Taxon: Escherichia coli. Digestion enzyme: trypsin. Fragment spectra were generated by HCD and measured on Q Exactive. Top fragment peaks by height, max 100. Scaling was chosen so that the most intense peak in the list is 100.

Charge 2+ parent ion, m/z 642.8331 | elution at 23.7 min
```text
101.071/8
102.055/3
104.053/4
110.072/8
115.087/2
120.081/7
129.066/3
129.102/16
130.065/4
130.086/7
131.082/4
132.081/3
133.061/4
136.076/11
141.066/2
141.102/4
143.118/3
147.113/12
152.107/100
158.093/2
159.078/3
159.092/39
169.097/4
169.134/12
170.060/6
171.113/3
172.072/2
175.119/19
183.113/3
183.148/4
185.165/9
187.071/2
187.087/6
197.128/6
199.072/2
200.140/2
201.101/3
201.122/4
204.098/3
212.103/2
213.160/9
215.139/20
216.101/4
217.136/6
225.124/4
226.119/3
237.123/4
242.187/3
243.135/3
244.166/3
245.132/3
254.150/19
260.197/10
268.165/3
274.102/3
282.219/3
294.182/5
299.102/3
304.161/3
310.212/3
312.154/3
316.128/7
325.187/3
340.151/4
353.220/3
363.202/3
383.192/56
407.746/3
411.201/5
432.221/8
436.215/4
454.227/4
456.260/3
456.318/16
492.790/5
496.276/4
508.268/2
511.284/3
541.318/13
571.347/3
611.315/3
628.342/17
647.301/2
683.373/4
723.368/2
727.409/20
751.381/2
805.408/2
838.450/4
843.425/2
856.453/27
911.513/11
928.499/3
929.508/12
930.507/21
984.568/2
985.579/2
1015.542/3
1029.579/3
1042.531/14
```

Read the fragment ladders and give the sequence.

In neutral form, the 2+ precursor at m/z 642.8331 has a mass of 1283.652 Da.

y-ion series, C-terminus onward, starting at 19.018 (water plus a proton):
y1 175.119: +156.101 = R
y2 304.161: +129.042 = E
y3 432.221: +128.060 = Q
y(n) 628.342: +196.121 = a mass that would fit P + V
y(n) 727.409: +99.067 = V
y(n) 856.453: +129.044 = E
y(n) 1042.531: +186.078 = W
Beyond the last y ion, up to the whole peptide (MH+): 242.13 = a mass that would fit E + L/I, or K + N

Partial sequence: <242.13>WEV<196.121>QER.

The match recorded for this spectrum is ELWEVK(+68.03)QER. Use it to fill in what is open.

242.13: EL, 242.127 by calculation
196.121: K(+68.03), 196.121 by calculation
Calculated mass 1283.651 Da; observed 1283.652 Da.

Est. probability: 99%
Ion assignments:
Imm-Q: 101.071
a1: 102.055
y1-17: 158.093
Imm-W: 159.092
y1: 175.119
a2: 215.139
b2-18: 225.124
b2: 243.135
y2: 304.161
b3-18: 411.201
y3: 432.221
int K(+68.03)QE: 454.227
y4-17: 611.315
y4: 628.342
y5: 727.409
y6-18: 838.450
y6: 856.453
y7: 1042.531